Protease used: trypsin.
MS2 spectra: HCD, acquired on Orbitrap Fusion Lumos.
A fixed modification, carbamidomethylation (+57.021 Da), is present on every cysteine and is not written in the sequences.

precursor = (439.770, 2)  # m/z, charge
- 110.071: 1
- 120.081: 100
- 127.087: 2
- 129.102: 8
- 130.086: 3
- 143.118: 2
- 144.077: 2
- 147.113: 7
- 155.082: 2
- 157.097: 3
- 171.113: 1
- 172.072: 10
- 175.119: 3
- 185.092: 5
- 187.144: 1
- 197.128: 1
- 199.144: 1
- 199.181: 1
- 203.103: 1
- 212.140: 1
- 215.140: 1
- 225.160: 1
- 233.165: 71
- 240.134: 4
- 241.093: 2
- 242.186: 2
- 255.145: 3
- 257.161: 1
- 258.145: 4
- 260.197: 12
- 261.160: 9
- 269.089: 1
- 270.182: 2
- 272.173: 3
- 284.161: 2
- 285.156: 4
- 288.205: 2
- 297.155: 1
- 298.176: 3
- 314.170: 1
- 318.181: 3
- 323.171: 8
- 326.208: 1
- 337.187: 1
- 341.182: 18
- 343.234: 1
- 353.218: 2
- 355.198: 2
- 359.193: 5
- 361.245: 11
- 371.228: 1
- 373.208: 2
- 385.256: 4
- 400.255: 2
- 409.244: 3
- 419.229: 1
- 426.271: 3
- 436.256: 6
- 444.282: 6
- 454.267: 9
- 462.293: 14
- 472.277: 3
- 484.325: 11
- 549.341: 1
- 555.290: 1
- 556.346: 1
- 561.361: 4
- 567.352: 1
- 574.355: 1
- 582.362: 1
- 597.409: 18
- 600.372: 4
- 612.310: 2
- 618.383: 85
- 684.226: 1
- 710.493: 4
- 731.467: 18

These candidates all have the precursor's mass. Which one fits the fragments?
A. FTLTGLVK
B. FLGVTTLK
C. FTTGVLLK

Option B. The number of matched b and y ions is 2 for A, 9 for B and 3 for C.

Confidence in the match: 0.99
Fragment matches: 120.081 -> imm. F; 129.102 -> y1-18; 130.086 -> y1-17; 143.118 -> int. LG-28; 147.113 -> y1; 157.097 -> int. GV; 171.113 -> int. LG; 185.092 -> int. TT-18; 187.144 -> int. TL-28; 197.128 -> int. TL-18; 203.103 -> int. TT; 215.140 -> int. TL; 233.165 -> a2; 240.134 -> int. GVT-18; 242.186 -> y2-18; 258.145 -> int. GVT; 260.197 -> y2; 261.160 -> b2; 270.182 -> int. LGV; 318.181 -> b3; 343.234 -> y3-18; 359.193 -> int. GVTT; 361.245 -> y3; 371.228 -> int. LGVT; 444.282 -> y4-18; 462.293 -> y4; 561.361 -> y5; 600.372 -> y6-18; 618.383 -> y6; 731.467 -> y7